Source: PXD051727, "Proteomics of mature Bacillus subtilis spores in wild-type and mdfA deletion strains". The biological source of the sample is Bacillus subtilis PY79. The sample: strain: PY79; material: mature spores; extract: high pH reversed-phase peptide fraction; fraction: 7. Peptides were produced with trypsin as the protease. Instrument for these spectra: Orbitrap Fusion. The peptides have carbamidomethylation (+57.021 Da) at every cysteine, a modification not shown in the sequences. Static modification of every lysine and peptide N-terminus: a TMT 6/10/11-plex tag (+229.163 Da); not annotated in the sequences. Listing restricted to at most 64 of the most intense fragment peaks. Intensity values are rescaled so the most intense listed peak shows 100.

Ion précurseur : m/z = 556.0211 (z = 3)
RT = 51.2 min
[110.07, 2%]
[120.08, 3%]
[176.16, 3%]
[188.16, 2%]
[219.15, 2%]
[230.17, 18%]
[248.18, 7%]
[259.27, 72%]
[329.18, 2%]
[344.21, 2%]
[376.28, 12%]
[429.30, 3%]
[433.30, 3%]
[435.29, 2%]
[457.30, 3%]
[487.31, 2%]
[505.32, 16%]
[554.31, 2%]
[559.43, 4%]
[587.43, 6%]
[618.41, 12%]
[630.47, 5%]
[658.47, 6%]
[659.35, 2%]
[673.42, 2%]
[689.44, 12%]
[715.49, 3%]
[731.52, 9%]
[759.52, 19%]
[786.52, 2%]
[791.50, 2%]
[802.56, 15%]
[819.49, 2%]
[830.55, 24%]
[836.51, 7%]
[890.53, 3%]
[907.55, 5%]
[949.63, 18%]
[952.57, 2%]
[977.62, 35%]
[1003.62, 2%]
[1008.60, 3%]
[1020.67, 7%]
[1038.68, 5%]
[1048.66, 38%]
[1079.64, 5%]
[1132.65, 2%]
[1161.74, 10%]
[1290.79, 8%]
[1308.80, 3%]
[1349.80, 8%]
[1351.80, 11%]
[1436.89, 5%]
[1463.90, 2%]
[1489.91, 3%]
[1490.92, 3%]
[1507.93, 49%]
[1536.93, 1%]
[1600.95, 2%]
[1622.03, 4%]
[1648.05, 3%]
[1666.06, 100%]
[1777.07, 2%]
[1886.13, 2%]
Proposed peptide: KATAFAIEK (confident)
Calculated monoisotopic mass: 1665.0434 Da
Error: -1.1 ppm
Cleavages seen: 8 of 8
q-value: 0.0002
Order taken from the database: none
Fragment ions: y1 +K (376.28), y2 +E (505.32), y3 +I (618.41), y4 +A (689.44), y5 +F (836.51), y6 +A (907.55), y7 +T (1008.60), y8 +A (1079.64), b1 +K (587.43), b2 +A (658.47), b3 +T (759.52), b4 +A (830.55), b5 +F (977.62), b6 +A (1048.66), b7 +I (1161.74), b8 +E (1290.79), y2-H2O (487.31), y6-NH3 (890.53), a1 (559.43), a2 (630.47), a3 (731.52), a4 (802.56), a5 (949.63), a6 (1020.67), precursor (1666.06), imm F (120.08), cleaved tag (230.17)